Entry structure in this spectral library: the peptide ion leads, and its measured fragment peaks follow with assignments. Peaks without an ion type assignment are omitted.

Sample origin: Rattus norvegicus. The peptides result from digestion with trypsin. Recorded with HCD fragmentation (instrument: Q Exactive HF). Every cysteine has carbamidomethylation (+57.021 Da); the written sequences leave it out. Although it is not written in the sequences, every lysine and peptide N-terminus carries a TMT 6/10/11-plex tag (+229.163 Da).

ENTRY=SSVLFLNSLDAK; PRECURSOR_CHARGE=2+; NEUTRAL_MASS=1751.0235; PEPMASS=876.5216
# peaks
- 120.081: 8.3 "imm. F"
- 230.171: 66.3 "intact tag"
- 317.203: 15.2 "b1"
- 376.277: 46.9 "y1"
- 404.235: 21.9 "b2"
- 447.314: 100.0 "y2"
- 475.308: 12.4 "a3"
- 503.303: 43.7 "b3"
- 562.340: 19.0 "y3"
- 588.396: 5.4 "a4"
- 616.388: 57.6 "b4"
- 675.426: 8.5 "y4"
- 735.464: 6.2 "a5"
- 762.458: 18.5 "y5"
- 763.459: 58.9 "b5"
- 867.516: 20.0 "p-H2O²⁺"
- 868.011: 38.3 "p-NH3²⁺"
- 989.586: 22.5 "y7"
- 1077.614: 7.1 "b8"
- 1136.653: 25.6 "y8"
- 1190.702: 4.8 "b9"
- 1249.742: 17.7 "y9"
- 1305.729: 33.2 "b10"
- 1376.764: 5.8 "b11"
- 1435.841: 6.0 "y11"
Probability correct: 99%